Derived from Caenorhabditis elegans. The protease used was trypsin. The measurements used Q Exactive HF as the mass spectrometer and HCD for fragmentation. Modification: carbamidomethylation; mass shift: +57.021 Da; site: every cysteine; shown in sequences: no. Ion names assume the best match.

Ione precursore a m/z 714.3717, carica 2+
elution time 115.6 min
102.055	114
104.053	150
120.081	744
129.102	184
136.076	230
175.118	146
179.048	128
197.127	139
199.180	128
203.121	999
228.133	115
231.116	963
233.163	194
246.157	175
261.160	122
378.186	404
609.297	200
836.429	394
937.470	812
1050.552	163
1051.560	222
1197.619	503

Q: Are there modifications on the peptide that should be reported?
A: No, there is none to report.

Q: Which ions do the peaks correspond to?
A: 175.12 y_1 +R, 246.16 y_2 +A, 609.30 y_5 +AYE, 836.43 y_7 +NI, 937.47 y_8 +T, 1050.55 y_9 +I, 1197.62 y_10 +F, 231.12 b_2 +MV, 378.19 b_3 +F, 203.12 a_2, 228.13 internal-NI, 233.16 internal-FI-CO, 261.16 internal-FI, 102.06 immonium E, 104.05 immonium M, 120.08 immonium F, 136.08 immonium Y

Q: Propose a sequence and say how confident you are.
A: MVFITNIAYEAR
Confidence: high, 99%